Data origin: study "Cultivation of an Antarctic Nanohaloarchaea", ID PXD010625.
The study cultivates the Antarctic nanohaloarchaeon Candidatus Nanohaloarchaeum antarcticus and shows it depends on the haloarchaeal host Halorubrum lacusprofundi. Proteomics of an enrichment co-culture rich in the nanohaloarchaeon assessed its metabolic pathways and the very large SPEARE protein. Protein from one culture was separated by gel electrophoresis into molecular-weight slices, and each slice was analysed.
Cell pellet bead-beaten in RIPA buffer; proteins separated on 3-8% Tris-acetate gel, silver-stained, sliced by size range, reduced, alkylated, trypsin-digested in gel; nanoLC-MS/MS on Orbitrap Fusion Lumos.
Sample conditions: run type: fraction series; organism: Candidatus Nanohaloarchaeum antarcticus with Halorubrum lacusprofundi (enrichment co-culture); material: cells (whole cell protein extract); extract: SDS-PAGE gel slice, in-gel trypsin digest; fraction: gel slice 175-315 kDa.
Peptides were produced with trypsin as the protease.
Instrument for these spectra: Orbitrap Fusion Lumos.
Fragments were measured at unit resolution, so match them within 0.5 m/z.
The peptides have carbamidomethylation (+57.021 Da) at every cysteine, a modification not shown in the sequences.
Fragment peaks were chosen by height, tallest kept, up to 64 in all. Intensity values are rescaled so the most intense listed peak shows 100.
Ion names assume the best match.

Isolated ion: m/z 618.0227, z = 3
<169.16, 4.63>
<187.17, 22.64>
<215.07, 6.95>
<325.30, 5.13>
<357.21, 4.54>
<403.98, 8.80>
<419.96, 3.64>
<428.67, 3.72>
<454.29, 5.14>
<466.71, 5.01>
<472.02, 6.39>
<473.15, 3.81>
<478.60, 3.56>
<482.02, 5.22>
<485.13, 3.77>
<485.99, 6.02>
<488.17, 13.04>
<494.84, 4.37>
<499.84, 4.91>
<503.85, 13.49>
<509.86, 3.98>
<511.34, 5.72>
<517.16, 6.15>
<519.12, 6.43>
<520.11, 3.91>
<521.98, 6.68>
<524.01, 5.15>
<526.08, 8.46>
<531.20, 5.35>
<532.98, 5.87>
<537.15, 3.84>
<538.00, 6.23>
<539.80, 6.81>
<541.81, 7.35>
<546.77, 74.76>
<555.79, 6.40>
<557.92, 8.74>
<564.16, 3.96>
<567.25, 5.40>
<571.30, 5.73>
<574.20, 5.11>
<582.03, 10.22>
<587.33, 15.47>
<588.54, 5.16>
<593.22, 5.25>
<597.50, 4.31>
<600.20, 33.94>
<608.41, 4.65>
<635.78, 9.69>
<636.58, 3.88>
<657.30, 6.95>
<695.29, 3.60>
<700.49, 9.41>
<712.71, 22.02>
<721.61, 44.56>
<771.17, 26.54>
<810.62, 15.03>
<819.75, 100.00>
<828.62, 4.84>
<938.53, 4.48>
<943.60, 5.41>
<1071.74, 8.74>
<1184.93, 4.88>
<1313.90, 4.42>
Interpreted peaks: 488.17 (y4), 587.33 (y5), 700.49 (y6), 828.62 (y7), 943.60 (y8), 1071.74 (y9), 1313.90 (y11), 657.30 (y11 2+), 721.61 (y12 2+), 771.17 (y13 2+), 819.75 (y14 2+), 546.77 (y14 3+), 215.07 (b2), 712.71 (y12-H2O 2+), 503.85 (b9-H2O 2+), 187.17 (a2), 810.62 (y7-H2O or y14-H2O 2+)
Top hit: TLPVQELQDKLVELAR (99%)
Formula: C82H142N22O26 | Precursor error: -0.2 ppm | Share of listed intensity explained: 58% | Bonds covered: 10 of 15 | Observed mass: 1851.046 Da | Order taken from the database: T1-L2, E6-L7, E13-R16